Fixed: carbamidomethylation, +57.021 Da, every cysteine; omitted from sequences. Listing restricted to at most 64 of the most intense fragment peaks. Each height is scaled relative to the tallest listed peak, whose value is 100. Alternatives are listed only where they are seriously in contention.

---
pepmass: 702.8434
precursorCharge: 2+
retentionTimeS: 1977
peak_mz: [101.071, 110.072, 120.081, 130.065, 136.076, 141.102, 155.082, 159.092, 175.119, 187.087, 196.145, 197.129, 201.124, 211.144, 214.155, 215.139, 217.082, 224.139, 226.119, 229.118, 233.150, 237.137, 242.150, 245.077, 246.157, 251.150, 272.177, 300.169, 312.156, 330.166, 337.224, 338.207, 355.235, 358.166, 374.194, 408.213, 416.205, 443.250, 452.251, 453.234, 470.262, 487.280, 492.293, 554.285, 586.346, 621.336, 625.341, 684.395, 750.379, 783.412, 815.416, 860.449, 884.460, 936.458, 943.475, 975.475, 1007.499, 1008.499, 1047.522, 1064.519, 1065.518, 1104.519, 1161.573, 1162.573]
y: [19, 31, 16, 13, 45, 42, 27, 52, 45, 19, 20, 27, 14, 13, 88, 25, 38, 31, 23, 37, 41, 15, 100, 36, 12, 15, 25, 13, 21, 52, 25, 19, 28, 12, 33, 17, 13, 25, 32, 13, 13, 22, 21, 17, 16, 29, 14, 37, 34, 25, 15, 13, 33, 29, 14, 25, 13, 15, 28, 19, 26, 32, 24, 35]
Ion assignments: 110.072 H immonium, 136.076 Y immonium, 175.119 y(1), 217.082 a(2), 245.077 b(2), 330.166 a(3), 358.166 b(3), 625.341 y(5), 783.412 y(7), 884.460 y(8), 1047.522 y(9)
Best hit: EDIYTSAHEAIR (prob. 0.65); or other (prob. 0.35)
Observed mass: 1403.672 Da

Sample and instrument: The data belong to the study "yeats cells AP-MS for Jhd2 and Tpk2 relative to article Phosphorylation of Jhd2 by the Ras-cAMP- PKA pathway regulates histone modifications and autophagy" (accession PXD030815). Taxonomy: Saccharomyces cerevisiae. The study asks how glucose availability, via the Ras-cAMP-PKA pathway, regulates histone H3K4 trimethylation through phosphorylation of the demethylase Jhd2 by the PKA subunit Tpk2. Affinity purification-mass spectrometry of tagged Jhd2 and Tpk2 from yeast was used to find interacting proteins and to map Jhd2 phosphorylation sites (S321, S340). The sample: material: affinity-purified protein complexes from cell lysate; medium: YPD rich medium; time: grown to OD600 1.0; extract: anti-FLAG or IgG bead affinity purification, on-bead trypsin digest. The proteins were cleaved with trypsin. Note that the data were acquired on Q Exactive HF with HCD fragmentation.